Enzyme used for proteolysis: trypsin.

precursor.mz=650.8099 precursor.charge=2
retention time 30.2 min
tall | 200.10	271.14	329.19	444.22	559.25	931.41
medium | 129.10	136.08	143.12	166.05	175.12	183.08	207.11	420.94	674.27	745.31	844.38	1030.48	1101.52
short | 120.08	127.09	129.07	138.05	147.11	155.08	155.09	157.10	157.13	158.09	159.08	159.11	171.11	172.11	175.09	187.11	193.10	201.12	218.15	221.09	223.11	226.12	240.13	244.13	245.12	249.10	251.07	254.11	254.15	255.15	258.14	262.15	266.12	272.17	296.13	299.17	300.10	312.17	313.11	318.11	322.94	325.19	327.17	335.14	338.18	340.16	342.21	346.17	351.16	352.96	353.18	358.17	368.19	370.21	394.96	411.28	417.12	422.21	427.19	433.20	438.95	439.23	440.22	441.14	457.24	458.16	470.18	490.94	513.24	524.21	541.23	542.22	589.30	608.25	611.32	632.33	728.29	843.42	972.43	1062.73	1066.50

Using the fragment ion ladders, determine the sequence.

The precursor's neutral mass is 1299.605 Da, given m/z 650.8099 and charge 2+.

y ladder as read from the C-terminus, with water plus a proton (19.018) as the base:
y1 175.12: +156.10 = R
y2 272.17: +97.05 = P
y3 329.19: +57.02 = G
y4 444.22: +115.03 = D
y5 559.25: +115.03 = perhaps D
y6 674.27: +115.02 = D
y7 745.31: +71.04 = A
y8 844.38: +99.07 = V
y9 931.41: +87.03 = S
y10 1030.48: +99.07 = V
y11 1101.52: +71.04 = A
From the end of the y ladder to the whole peptide (MH+): 199.09 = tentatively A + Q, order unknown

b ions, from the N-terminus, starting at a proton (1.007):
b2 200.10: +199.09 = tentatively A + Q, order unknown
b3 271.14: +71.04 = A
b4 370.21: +99.07 = V
b5 457.24: +87.03 = S
b(n) 972.43: +515.19 = residues not identified by this step
What is left from the last b ion to MH+ less water: 310.17 = residues not identified by this step

These steps get as far as {199.09}AVSVAD{115.03}DGPR, leaving the gaps open.

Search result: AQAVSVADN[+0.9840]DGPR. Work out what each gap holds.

199.09 = AQ (calculated 199.096)
115.03 = N[+0.9840] (calculated 115.027)
Its calculated mass is 1299.606 Da, and the precursor gives 1299.605.

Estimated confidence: firm
Assigned peaks: 175.12 is y1, 272.17 is y2, 329.19 is y3, 444.22 is y4, 559.25 is y5, 674.27 is y6, 745.31 is y7, 844.38 is y8, 931.41 is y9, 1030.48 is y10, 1101.52 is y11, 200.10 is b2, 271.14 is b3, 370.21 is b4, 457.24 is b5, 972.43 is b10, 158.09 is y1-17, 255.15 is y2-17, 312.17 is y3-17, 427.19 is y4-17, 541.23 is y5-18, 542.22 is y5-17, 728.29 is y7-17, 183.08 is b2-17, 254.11 is b3-17, 353.18 is b4-17, 439.23 is b5-18, 172.11 is a2, 342.21 is a4, 127.09 is int(GP-28), 143.12 is int(AV-28), 155.08 is int(GP), 159.11 is int(VS-28), 171.11 is int(AV), 187.11 is int(VS), 240.13 is int(AVS-18), 258.14 is int(AVS), 299.17 is int(QAV), 417.12 is int(ADN[+0.9840]D)